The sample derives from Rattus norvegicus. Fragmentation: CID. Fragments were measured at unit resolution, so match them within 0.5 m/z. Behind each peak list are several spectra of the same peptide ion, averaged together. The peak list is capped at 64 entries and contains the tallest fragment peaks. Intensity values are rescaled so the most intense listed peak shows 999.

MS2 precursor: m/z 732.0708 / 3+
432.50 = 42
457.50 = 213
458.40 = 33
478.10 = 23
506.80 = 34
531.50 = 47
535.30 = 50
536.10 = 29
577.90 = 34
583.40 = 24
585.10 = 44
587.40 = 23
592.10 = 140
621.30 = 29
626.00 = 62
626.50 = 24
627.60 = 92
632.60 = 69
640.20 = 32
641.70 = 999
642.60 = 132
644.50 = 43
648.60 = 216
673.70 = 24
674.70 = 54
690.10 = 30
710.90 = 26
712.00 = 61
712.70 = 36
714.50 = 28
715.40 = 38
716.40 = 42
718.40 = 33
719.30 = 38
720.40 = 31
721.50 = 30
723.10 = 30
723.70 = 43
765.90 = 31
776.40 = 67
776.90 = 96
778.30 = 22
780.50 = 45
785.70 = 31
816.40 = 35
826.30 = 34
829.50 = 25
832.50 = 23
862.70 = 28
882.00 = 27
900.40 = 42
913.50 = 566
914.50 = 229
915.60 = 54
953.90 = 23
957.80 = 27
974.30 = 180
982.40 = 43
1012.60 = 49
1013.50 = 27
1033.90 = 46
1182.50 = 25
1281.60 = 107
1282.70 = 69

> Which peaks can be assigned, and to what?
m/z 644.50: y6
m/z 816.40: y8 +GD
m/z 913.50: y9 +P
m/z 457.50: y9^2+
m/z 1012.60: y10 +V
m/z 506.80: y10^2+
m/z 862.70: y17^2+
m/z 627.60: y18^3+ +R
m/z 1182.50: b10
m/z 592.10: b10^2+
m/z 1281.60: b11 +V
m/z 641.70: b11^2+
m/z 718.40: b13^2+ +PG
m/z 832.50: b15^2+ +DI
m/z 882.00: b16^2+ +V
m/z 914.50: y9 M+1
m/z 1013.50: y10 M+1
m/z 1282.70: b11 M+1

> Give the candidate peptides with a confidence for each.
KWRPIASDDIVPGDIVSIGR 99%

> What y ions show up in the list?
y6, y8, y9, y10, y17 and y18.

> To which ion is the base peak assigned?
Peak m/z 641.70 -> b11^2+: the first 11 residues (KWRPIASDDIV), charge 2+.

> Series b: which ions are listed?
b10, b11, b13, b15 and b16.